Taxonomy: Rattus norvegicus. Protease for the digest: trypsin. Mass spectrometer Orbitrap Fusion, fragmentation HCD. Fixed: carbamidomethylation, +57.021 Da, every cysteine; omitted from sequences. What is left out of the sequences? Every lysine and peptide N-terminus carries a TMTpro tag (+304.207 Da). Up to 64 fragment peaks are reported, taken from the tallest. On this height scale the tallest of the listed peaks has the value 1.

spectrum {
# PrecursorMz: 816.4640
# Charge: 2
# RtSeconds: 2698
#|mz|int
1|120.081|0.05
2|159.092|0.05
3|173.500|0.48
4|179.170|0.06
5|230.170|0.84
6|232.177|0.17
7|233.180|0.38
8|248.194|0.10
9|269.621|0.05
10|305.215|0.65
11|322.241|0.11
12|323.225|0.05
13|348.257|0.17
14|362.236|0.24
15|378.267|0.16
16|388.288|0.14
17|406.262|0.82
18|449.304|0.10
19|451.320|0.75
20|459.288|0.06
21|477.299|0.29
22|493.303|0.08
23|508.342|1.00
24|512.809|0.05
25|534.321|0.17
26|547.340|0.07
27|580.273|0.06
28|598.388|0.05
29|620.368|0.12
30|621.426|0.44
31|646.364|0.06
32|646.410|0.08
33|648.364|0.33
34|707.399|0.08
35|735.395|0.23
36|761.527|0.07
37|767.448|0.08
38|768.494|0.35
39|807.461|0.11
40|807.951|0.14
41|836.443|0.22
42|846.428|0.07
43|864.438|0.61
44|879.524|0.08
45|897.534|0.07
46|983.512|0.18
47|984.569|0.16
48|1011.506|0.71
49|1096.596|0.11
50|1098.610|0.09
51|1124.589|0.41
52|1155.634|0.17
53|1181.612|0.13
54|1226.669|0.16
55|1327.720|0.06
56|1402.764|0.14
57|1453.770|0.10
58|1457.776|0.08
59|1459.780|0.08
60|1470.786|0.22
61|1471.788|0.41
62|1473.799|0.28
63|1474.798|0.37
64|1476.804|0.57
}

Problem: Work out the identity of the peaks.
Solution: 451.320 [y1+ +K], 508.342 [y2+ +G], 621.426 [y3+ +L], 768.494 [y4+ +F], 897.534 [y5+ +E], 984.569 [y6+ +S], 1098.610 [y7+ +N], 1155.634 [y8+ +G], 1226.669 [y9+ +A], 406.262 [b1+ +T], 477.299 [b2+ +A], 534.321 [b3+ +G], 648.364 [b4+ +N], 735.395 [b5+ +S], 864.438 [b6+ +E], 1011.506 [b7+ +F], 1124.589 [b8+ +L], 1181.612 [b9+ +G], 879.524 [y5-H2O+], 459.288 [b2-H2O+], 846.428 [b6-H2O+], 378.267 [a1+], 449.304 [a2+], 620.368 [a4+], 707.399 [a5+], 836.443 [a6+], 983.512 [a7+], 1096.596 [a8+], 807.461 [precursor-H2O++], 807.951 [precursor-NH3++], 120.081 [imm F], 305.215 [cleaved tag]

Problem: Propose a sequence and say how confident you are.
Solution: TAGNSEFLGK
ID confidence: 0.99

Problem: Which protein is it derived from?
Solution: Eukaryotic translation initiation factor 4 gamma 2 (Eif4g2, A0ABZ3NNC4), residues 32 to 41.

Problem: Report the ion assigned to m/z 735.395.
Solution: The signal at m/z 735.395 corresponds to b5+, namely the first 5 residues (TAGNS), charge 1+.